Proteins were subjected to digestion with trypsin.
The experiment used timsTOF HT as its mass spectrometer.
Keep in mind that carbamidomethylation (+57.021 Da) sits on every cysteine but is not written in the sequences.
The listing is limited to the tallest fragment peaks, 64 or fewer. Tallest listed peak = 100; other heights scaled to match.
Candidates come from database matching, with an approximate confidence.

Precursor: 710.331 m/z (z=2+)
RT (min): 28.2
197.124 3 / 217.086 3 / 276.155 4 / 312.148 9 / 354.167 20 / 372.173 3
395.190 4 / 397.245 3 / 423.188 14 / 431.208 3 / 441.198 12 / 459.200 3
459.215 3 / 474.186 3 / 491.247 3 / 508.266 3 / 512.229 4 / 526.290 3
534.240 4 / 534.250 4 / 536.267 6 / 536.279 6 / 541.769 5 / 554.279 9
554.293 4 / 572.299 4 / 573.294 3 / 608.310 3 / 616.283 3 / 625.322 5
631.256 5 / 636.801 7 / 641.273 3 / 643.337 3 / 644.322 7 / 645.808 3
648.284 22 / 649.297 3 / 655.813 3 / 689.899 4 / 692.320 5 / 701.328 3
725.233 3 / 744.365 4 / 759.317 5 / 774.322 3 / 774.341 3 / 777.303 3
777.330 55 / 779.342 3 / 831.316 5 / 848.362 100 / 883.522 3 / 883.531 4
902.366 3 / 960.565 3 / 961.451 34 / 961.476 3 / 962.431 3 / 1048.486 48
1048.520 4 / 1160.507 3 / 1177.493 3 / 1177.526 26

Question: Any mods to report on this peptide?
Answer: No, none to report.

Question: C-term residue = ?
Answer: Lysine (K).

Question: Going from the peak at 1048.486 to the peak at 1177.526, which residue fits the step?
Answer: A gap of 129.040 fits glutamate (E), residue mass 129.043.

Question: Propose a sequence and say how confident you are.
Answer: ELESLAENEEEK - near certain

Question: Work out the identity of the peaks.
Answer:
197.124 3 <none> / 217.086 3 <none> / 276.155 4 <y2> / 312.148 9 <none> / 354.167 20 <b3-H2O> / 372.173 3 <b3>
395.190 4 <none> / 397.245 3 <none> / 423.188 14 <none> / 431.208 3 <none> / 441.198 12 <b4-H2O> / 459.200 3 <none>
459.215 3 <b4> / 474.186 3 <none> / 491.247 3 <none> / 508.266 3 <none> / 512.229 4 <none> / 526.290 3 <none>
534.240 4 <y4> / 534.250 4 <none> / 536.267 6 <none> / 536.279 6 <none> / 541.769 5 <none> / 554.279 9 <b5-H2O>
554.293 4 <none> / 572.299 4 <b5> / 573.294 3 <none> / 608.310 3 <none> / 616.283 3 <none> / 625.322 5 <b6-H2O>
631.256 5 <y5-NH3> / 636.801 7 <y11-H2O^2+> / 641.273 3 <none> / 643.337 3 <b6> / 644.322 7 <none> / 645.808 3 <y11^2+>
648.284 22 <y5> / 649.297 3 <none> / 655.813 3 <none> / 689.899 4 <none> / 692.320 5 <none> / 701.328 3 <precursor-H2O^2+>
725.233 3 <none> / 744.365 4 <none> / 759.317 5 <y6-H2O> / 774.322 3 <none> / 774.341 3 <none> / 777.303 3 <none>
777.330 55 <y6> / 779.342 3 <none> / 831.316 5 <none> / 848.362 100 <y7> / 883.522 3 <none> / 883.531 4 <none>
902.366 3 <none> / 960.565 3 <none> / 961.451 34 <y8> / 961.476 3 <none> / 962.431 3 <none> / 1048.486 48 <y9>
1048.520 4 <none> / 1160.507 3 <y10-NH3> / 1177.493 3 <none> / 1177.526 26 <y10>

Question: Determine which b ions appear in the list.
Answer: b3, b4, b5 and b6.

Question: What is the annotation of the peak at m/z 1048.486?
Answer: m/z 1048.486 = y9; the last 9 residues (SLAENEEEK), charge 1+.

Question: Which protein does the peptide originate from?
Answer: Chaperone protein HtpG (NEF87_004719, A0ABY6I159), residues 404 to 415.

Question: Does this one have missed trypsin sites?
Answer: Missed cleavages: none.